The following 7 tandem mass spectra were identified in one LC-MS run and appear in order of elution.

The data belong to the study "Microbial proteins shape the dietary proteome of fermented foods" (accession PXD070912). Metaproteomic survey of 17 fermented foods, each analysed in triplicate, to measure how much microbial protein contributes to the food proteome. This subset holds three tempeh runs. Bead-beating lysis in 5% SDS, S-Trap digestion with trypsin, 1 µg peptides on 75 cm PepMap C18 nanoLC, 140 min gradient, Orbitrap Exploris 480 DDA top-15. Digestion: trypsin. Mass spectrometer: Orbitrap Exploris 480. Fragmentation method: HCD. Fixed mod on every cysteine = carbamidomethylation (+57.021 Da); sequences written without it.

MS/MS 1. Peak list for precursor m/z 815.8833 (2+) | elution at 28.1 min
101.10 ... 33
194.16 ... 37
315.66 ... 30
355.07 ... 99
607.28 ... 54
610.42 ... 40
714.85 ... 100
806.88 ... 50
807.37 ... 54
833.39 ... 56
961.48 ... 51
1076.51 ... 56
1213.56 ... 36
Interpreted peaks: 833.39 [y7] | 961.48 [y8] | 1076.51 [y9] | 1213.56 [y10] | 607.28 [y10^2] | 714.85 [y12^2] | 806.88 [precursor-H2O^2] | 807.37 [precursor-NH3^2]
Assignment: SDSKHDKSSPSYHR
Confidence: very likely
Runners-up: none in contention
Theoretical neutral mass: 1629.7495 Da
Bonds covered: 5 of 13
Observed mass: 1629.752 Da

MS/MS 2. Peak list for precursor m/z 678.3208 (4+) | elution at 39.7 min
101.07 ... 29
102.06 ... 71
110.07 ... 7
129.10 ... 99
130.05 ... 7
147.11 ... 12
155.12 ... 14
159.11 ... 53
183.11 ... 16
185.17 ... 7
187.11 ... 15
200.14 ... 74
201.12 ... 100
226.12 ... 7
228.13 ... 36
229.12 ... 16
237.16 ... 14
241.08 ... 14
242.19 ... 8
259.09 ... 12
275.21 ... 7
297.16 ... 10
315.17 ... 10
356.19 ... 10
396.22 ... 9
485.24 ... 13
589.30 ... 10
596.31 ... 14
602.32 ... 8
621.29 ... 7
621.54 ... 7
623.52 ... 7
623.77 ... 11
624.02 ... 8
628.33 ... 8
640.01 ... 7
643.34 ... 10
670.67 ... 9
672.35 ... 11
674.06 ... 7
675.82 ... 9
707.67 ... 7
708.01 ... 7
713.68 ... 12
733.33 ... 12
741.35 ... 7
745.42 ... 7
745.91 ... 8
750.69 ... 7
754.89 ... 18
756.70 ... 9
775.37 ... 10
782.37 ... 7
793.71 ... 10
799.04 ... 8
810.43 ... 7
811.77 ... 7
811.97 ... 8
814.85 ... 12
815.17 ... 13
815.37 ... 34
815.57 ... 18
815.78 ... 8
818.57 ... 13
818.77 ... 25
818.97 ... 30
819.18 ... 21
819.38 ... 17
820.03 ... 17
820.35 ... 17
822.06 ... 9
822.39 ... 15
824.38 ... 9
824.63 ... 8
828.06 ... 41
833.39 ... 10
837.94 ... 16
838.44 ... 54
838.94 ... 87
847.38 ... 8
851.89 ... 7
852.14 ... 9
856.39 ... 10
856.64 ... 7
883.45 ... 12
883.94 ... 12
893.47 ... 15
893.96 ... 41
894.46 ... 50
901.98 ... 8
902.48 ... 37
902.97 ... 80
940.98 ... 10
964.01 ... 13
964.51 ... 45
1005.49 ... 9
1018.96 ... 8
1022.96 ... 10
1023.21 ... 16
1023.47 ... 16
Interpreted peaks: 147.11 [y1] | 675.82 [y13^2] | 733.33 [y14^2] | 775.37 [y21^3] | 799.04 [y22^3] | 828.06 [y23^3] | 621.29 [y23^4] | 229.12 [b2] | 485.24 [b9^2] | 129.10 [y1-H2O] | 201.12 [a2] | 674.06 [precursor-NH3^4] | 110.07 [immonium H] | 621.54 [y23^4 13C]
Assignment: DISATKTHDIYDSATDNNNNKTGSK
Confidence: very likely
Runners-up: none in contention
Theoretical neutral mass: 2709.2478 Da
Bonds covered: 7 of 24
Observed mass: 2709.254 Da

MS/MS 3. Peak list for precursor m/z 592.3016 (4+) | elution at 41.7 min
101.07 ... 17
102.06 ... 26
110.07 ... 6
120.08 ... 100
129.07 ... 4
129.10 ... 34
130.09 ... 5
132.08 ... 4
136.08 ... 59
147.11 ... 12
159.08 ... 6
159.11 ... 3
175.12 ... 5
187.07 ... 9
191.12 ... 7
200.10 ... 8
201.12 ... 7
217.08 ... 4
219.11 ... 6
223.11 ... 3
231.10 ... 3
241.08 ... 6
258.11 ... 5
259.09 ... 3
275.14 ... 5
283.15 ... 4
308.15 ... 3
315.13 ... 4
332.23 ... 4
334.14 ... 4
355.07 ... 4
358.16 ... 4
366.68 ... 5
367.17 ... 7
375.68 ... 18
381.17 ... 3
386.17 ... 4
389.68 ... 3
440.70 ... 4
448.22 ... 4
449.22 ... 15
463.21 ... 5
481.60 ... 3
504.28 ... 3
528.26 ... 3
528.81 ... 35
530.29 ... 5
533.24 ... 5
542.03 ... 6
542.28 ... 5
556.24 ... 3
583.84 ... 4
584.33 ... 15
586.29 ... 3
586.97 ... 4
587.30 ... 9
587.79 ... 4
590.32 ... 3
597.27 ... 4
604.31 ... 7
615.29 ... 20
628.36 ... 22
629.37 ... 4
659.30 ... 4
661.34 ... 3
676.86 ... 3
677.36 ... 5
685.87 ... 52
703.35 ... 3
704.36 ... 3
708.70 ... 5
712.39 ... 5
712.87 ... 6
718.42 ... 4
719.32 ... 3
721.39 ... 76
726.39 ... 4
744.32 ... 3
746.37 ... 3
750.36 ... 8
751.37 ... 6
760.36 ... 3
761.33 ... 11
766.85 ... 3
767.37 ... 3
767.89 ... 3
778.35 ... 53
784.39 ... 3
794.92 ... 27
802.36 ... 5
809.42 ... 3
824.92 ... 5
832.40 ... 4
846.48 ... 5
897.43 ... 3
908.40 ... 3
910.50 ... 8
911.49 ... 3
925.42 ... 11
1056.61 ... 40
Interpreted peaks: 147.11 [y1] | 332.23 [y3] | 1056.61 [y9] | 528.81 [y9^2] | 628.36 [y11^2] | 685.87 [y12^2] | 721.39 [y13^2] | 794.92 [y14^2] | 708.70 [y18^3] | 528.26 [b4] | 615.29 [b5] | 308.15 [b5^2] | 778.35 [b6] | 389.68 [b6^2] | 925.42 [b7] | 463.21 [b7^2] | 556.24 [b9^2] | 129.10 [y1-H2O] | 130.09 [y1-NH3] | 584.33 [y10-NH3^2] | 676.86 [y12-H2O^2] | 677.36 [y12-NH3^2] | 712.39 [y13-H2O^2] | 597.27 [b5-H2O] | 761.33 [b6-NH3] | 381.17 [b6-NH3^2] | 908.40 [b7-NH3] | 750.36 [a6] | 587.79 [precursor-H2O^4] | 159.08 [int. AD-CO] | 187.07 [int. AD] | 191.12 [int. FA-CO] | 200.10 [int. AQ] | 217.08 [int. ES] | 219.11 [int. FA] | 231.10 [int. EE-CO] | 241.08 [int. EE-H2O] | 258.11 [int. ADA] | 259.09 [int. EE] | 315.13 [int. DAQ] | 334.14 [int. FAD] | 386.17 [int. ADAQ] | 101.07 [immonium Q] | 102.06 [immonium E] | 120.08 [immonium F] | 136.08 [immonium Y]
Assignment: NQRESYFADAQPLQKEEGKK
Confidence: near certain
Runners-up: none in contention
Theoretical neutral mass: 2365.1662 Da
Bonds covered: 10 of 19
Observed mass: 2365.177 Da

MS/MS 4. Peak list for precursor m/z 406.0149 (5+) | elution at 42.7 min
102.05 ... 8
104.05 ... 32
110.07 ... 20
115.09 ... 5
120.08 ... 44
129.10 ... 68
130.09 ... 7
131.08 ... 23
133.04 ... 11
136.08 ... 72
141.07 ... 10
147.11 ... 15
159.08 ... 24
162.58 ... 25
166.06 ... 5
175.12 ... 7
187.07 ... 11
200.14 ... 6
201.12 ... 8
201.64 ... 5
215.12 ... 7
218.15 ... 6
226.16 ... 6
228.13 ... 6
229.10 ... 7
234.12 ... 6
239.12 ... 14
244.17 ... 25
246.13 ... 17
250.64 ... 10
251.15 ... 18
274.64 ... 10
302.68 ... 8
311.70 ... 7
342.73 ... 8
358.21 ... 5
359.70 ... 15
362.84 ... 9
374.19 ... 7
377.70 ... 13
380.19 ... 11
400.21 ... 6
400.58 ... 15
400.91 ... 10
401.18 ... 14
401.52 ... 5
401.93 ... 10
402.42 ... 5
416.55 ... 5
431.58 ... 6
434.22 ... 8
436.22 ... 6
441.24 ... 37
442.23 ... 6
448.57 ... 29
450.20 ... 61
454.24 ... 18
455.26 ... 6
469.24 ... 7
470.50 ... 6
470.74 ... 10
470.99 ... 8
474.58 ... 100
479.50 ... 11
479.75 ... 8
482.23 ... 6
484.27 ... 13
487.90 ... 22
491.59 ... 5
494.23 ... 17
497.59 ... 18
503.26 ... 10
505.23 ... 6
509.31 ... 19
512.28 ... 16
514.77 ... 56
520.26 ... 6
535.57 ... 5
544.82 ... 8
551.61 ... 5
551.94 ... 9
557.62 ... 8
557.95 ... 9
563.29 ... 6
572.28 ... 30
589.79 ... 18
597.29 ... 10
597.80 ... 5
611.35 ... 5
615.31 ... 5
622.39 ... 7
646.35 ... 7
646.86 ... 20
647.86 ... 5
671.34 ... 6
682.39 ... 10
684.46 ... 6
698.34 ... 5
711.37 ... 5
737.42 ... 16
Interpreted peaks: 147.11 [y1] | 218.15 [y2] | 509.31 [y4] | 622.39 [y5] | 311.70 [y5^2] | 737.42 [y6] | 611.35 [y10^2] | 646.86 [y11^2] | 431.58 [y11^3] | 682.39 [y12^2] | 455.26 [y12^3] | 484.27 [y13^3] | 374.19 [b3] | 505.23 [b4] | 129.10 [y1-H2O] | 130.09 [y1-NH3] | 200.14 [y2-H2O] | 201.12 [y2-NH3] | 402.42 [precursor-H2O^5] | 102.05 [immonium E] | 104.05 [immonium M] | 136.08 [immonium Y]
Assignment: MKNMASAAKEQVDIYKAK
Confidence: near certain
Runners-up: none in contention
Theoretical neutral mass: 2025.0387 Da
Bonds covered: 11 of 17
Observed mass: 2025.038 Da

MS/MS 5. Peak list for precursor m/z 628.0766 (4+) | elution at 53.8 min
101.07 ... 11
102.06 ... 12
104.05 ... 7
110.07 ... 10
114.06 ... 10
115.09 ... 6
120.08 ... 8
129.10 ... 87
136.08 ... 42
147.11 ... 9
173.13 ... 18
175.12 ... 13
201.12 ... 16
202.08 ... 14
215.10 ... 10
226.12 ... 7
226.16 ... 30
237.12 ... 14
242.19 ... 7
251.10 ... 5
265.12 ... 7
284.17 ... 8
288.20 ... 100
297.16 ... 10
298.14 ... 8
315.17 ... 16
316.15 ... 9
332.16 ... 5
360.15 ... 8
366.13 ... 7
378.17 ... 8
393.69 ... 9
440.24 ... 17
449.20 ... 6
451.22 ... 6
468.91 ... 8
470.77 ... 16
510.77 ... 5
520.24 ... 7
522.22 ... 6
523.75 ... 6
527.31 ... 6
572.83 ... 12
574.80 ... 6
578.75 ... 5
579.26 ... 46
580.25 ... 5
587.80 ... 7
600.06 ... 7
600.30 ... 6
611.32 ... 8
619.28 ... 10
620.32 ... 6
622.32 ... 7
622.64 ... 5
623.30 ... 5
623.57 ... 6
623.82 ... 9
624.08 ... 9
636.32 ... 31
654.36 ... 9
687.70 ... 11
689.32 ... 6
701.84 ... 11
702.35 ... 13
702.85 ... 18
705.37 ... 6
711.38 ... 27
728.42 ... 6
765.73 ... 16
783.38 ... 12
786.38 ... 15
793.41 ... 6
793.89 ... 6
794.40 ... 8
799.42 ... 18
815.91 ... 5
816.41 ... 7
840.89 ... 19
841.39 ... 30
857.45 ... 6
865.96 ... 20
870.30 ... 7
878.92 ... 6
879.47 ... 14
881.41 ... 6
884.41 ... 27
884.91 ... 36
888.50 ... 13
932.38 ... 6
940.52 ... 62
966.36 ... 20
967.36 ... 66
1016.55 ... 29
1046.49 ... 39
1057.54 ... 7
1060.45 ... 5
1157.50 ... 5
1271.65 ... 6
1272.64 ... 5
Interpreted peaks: 147.11 [y1] | 284.17 [y2] | 654.36 [y5] | 879.47 [y7] | 440.24 [y7^2] | 702.85 [y12^2] | 468.91 [y12^3] | 865.96 [y15^2] | 687.70 [y18^3] | 711.38 [y19^3] | 765.73 [y20^3] | 799.42 [y21^3] | 114.06 [b1] | 215.10 [b2] | 378.17 [b3] | 449.20 [b4] | 520.24 [b5] | 815.91 [b15^2] | 129.10 [y1-H2O] | 857.45 [y15-NH3^2] | 360.15 [b3-H2O] | 623.57 [precursor-H2O^4] | 623.82 [precursor-NH3^4] | 623.30 [int. PGLEEP] | 101.07 [immonium Q] | 102.06 [immonium E] | 104.05 [immonium M] | 110.07 [immonium H] | 136.08 [immonium Y] | 624.08 [precursor-NH3^4 13C] | 816.41 [b15^2 13C]
Assignment: (ac)-ATYAAMKPTKPGLEEPQEQIHK
Confidence: near certain
Runners-up: none in contention
Theoretical neutral mass: 2508.2683 Da
Bonds covered: 11 of 21
Observed mass: 2508.277 Da

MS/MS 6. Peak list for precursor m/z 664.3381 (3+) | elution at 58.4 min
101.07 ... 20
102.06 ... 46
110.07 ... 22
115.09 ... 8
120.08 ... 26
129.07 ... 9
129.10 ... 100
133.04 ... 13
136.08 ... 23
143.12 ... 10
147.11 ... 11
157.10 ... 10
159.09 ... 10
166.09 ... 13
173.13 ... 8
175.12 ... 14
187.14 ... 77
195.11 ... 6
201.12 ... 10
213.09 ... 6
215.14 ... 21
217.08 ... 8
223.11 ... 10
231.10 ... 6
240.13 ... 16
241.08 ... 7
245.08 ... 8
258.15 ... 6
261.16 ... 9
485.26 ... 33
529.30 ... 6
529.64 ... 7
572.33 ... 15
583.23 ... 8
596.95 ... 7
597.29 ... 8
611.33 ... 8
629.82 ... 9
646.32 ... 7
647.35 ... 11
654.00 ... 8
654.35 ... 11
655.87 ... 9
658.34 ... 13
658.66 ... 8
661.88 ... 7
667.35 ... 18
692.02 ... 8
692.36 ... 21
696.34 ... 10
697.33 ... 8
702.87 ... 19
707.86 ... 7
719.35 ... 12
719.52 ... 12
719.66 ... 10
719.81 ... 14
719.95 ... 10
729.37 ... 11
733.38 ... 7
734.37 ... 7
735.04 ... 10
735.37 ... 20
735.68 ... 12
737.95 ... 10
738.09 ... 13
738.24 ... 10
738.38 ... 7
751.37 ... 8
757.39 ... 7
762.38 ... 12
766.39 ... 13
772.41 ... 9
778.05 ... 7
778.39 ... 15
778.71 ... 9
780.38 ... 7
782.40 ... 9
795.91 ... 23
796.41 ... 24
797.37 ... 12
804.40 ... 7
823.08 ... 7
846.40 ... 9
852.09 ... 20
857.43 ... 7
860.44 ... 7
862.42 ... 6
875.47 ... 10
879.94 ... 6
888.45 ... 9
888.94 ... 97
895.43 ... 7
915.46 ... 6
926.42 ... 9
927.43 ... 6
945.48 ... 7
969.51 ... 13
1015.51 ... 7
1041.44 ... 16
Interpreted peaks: 175.12 [y1] | 647.35 [y6] | 762.38 [y7] | 875.47 [y8] | 667.35 [y12^2] | 702.87 [y13^2] | 795.91 [y14^2] | 860.44 [y15^2] | 888.94 [y16^2] | 945.48 [y17^2] | 215.14 [b2] | 879.94 [y16-H2O^2] | 697.33 [b7-H2O] | 187.14 [a2] | 658.34 [precursor-H2O^3] | 102.06 [immonium E] | 133.04 [immonium C(cam)] | 159.09 [immonium W] | 796.41 [y14^2 13C]
Assignment: TLGEWAGLCKIDSEGKAR
Confidence: near certain
Runners-up: none in contention
Theoretical neutral mass: 1989.9942 Da
Bonds covered: 10 of 17
Observed mass: 1989.992 Da

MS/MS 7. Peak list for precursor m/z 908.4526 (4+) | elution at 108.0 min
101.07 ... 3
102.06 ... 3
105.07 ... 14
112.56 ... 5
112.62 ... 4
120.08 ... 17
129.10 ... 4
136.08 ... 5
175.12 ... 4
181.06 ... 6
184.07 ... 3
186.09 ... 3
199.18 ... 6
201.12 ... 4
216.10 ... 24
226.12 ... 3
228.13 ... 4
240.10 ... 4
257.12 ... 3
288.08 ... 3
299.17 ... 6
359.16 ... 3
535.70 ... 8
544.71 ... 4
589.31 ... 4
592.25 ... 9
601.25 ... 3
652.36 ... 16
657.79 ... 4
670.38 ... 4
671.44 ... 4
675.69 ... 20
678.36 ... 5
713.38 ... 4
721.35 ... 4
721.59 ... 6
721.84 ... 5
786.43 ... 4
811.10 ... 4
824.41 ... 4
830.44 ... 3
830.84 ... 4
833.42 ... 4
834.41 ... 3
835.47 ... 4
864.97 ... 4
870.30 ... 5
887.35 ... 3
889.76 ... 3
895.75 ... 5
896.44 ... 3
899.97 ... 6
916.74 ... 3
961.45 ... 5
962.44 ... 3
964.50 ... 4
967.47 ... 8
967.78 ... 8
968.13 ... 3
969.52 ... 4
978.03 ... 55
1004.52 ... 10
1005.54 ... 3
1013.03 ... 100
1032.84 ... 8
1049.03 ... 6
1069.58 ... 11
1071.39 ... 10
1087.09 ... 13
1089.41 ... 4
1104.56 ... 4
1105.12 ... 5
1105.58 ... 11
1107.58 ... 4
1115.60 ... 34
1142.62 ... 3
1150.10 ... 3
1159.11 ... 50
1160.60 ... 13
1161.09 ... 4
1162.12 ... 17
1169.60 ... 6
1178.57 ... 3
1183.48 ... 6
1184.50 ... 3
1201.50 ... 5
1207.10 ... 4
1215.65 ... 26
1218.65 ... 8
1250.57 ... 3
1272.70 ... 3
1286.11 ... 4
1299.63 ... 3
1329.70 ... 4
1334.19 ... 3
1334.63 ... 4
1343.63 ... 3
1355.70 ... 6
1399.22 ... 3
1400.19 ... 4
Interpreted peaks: 175.12 [y1] | 671.44 [y5] | 670.38 [y11^2] | 864.97 [y14^2] | 978.03 [y16^2] | 652.36 [y16^3] | 1087.09 [y18^2] | 1115.60 [y19^2] | 1159.11 [y20^2] | 1215.65 [y21^2] | 257.12 [b2] | 887.35 [b7] | 1201.50 [b11] | 1250.57 [b23^2] | 969.52 [y16-NH3^2] | 1150.10 [y20-H2O^2] | 240.10 [b2-NH3] | 870.30 [b7-NH3] | 1071.39 [b10-NH3] | 1183.48 [b11-H2O] | 101.07 [a1] | 102.06 [immonium E] | 120.08 [immonium F]
Assignment: QQEEENEGGSILSGFAPEFLEHAFVVDRQIVR
Confidence: very likely
Runners-up: none in contention
Theoretical neutral mass: 3629.7750 Da
Bonds covered: 12 of 31
Observed mass: 3629.781 Da